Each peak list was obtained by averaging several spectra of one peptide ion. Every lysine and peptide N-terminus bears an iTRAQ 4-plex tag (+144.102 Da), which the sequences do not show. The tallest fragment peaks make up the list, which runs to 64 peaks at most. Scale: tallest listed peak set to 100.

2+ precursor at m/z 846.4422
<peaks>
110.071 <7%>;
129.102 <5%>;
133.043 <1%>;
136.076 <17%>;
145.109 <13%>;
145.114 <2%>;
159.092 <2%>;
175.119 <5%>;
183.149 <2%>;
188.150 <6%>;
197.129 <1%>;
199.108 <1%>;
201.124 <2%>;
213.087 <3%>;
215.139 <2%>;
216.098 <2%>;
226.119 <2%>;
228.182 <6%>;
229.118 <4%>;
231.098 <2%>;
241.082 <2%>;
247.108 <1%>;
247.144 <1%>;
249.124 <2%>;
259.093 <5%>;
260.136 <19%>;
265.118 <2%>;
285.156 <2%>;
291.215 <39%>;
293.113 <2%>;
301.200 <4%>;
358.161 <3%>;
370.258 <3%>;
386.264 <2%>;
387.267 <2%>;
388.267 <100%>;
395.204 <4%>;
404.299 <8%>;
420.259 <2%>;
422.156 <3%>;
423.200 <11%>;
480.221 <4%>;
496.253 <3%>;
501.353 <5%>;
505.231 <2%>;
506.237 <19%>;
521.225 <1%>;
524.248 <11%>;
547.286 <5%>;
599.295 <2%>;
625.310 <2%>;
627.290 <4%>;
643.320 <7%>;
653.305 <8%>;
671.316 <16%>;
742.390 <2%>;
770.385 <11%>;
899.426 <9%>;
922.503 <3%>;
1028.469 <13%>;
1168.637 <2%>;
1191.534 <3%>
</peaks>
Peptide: DYTFVEEYIPK
Certainty: 0.99
Elemental formula: C75[13C]6H118N14[15N]2O23; Monoisotopic mass: 1690.8698 Da; Explained intensity: 80%; Cleavages seen: 10 of 10; Order not fixed by the main ion series: none
Assigned peaks:
136.076 Imm-Y
145.109 cleaved tag
201.124 int(VE-CO)
229.118 int(VE)
231.098 int(EE-CO)
241.082 int(EE-H2O)
247.108 int(YT-H2O)
247.144 int(FV)
249.124 int(TF)
259.093 int(EE)
260.136 b1
265.118 int(YT)
291.215 y1
293.113 int(EY)
358.161 int(VEE)
370.258 y2-H2O
388.267 y2
395.204 a2
422.156 int(EEY)
423.200 b2
496.253 a3
501.353 y3
505.231 int(FVEE)
506.237 b3-H2O
521.225 int(VEEY)
524.248 b3
643.320 a4
653.305 b4-H2O
671.316 b4
742.390 a5
770.385 b5
899.426 b6
922.503 y6
1028.469 b7
1168.637 y8
1191.534 b8

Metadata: Sample origin: Plasmodium falciparum. The fragments were produced by HCD.